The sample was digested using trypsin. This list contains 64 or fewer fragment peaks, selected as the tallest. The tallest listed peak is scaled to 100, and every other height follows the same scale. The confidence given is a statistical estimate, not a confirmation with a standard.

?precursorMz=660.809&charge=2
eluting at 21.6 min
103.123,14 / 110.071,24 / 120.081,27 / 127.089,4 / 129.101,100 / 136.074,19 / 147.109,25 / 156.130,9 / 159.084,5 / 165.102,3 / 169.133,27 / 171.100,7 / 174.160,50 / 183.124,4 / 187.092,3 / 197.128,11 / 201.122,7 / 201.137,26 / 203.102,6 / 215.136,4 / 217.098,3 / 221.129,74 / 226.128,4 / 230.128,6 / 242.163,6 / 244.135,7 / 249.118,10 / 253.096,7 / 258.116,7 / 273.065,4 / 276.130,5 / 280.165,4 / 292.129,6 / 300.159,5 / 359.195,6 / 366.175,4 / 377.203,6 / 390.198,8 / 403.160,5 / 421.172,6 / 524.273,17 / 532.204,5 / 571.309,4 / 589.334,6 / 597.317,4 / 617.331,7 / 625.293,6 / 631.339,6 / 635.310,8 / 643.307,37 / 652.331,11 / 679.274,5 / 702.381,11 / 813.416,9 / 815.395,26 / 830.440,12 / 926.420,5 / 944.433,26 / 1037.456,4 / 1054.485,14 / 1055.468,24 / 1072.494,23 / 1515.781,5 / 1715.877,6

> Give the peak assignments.
377.203	y3 +ETK
524.273	y4 +F
652.331	y5 +Q
815.395	y6 +Y
1072.494	y8 +QE
129.101	y1-H2O
359.195	y3-H2O
635.310	y5-NH3
1054.485	y8-H2O
1055.468	y8-NH3
221.129	a2
403.160	int. QEY-H2O
421.172	int. QEY
120.081	imm F
136.074	imm Y

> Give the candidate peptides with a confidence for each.
#1 TFQEYQFETK [99%]

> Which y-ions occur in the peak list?
y3, y4, y5, y6 and y8.